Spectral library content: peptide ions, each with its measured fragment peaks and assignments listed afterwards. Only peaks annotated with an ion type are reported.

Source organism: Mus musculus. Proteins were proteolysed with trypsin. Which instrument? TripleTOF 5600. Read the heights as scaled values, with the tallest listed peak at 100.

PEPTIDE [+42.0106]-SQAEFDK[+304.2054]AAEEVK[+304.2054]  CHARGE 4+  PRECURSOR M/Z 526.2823
[102.053, 16] [a1]  [130.050, 19] [b1]  [240.096, 66] [b2-H2O]  [258.106, 30] [b2]
[305.212, 35] [intact tag]  [311.139, 11] [b3-H2O]  [312.118, 12] [b3-NH3]  [329.145, 36] [b3]
[451.312, 100] [y1]  [550.373, 16] [y2]  [575.380, 10] [internal K[+304.2054]AA]  [679.423, 13] [y3]
[766.437, 12] [internal FDK[+304.2054]A]  [879.498, 9] [y5]
How sure: 99%

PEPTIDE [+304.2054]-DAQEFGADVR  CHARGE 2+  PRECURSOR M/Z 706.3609
[158.093, 8] [y1-NH3]  [175.119, 38] [y1]  [274.188, 100] [y2]  [305.211, 6] [intact tag]
[420.237, 35] [b1]  [491.270, 8] [b2]  [664.352, 8] [y6]  [720.384, 9] [a4]
[748.372, 7] [b4]  [793.387, 10] [y7]  [895.452, 7] [b5]  [921.443, 16] [y8]
[952.454, 8] [b6]  [974.455, 10] [y9-H2O]  [992.487, 30] [y9]  [1138.524, 33] [b8]
How sure: 99%

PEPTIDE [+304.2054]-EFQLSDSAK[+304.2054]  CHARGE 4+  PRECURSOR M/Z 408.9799
[305.211, 35] [intact tag]  [406.261, 9] [a1]  [434.254, 100] [b1]  [451.315, 69] [y1]
[522.351, 12] [y2]  [553.327, 13] [a2]  [581.321, 31] [b2]  [609.384, 12] [y3]
[681.382, 7] [a3]  [709.381, 25] [b3]  [724.418, 8] [y4]
How sure: 99%

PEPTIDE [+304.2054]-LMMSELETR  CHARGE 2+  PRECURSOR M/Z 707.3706
[158.093, 3] [y1-NH3]  [175.119, 9] [y1]  [259.142, 2] [y2-NH3]  [276.167, 16] [y2]
[305.211, 3] [intact tag]  [390.303, 2] [a1]  [418.293, 16] [b1]  [518.291, 4] [y4]
[549.340, 3] [b2]  [680.381, 4] [b3]  [734.369, 6] [y6]  [749.392, 2] [b4-H2O]
[865.414, 6] [y7]  [896.452, 7] [b5]  [996.454, 24] [y8]  [1009.532, 3] [b6]
[1138.569, 4] [b7]  [1413.734, 100] [parent]
How sure: 99%

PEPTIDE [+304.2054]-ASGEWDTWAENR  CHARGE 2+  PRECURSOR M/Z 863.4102
[159.095, 37] [imm(W)]  [175.119, 90] [y1]  [289.162, 47] [y2]  [305.213, 58] [intact tag]
[376.243, 100] [b1]  [489.235, 34] [y4]  [621.348, 37] [a4]  [649.347, 29] [b4]
[675.313, 33] [y5]  [776.374, 87] [y6]  [891.395, 26] [y7]  [1051.496, 29] [b7]
[1077.458, 37] [y8]  [1263.543, 46] [y10]  [1308.627, 34] [b9]  [1350.597, 87] [y11]
How sure: 99%

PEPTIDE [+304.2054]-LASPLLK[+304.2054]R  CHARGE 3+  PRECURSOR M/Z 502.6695
[158.093, 21] [y1-NH3]  [175.119, 86] [y1]  [305.212, 100] [intact tag]  [390.297, 21] [a1]
[418.294, 96] [b1]  [489.333, 52] [b2]  [558.356, 44] [b3-H2O]  [576.363, 53] [b3]
[590.398, 19] [y2-NH3]  [720.502, 17] [y3]  [786.502, 17] [b5]  [913.610, 22] [y5-NH3]
[930.638, 29] [y5]  [1017.664, 34] [y6]  [1088.698, 24] [y7]
How sure: 99%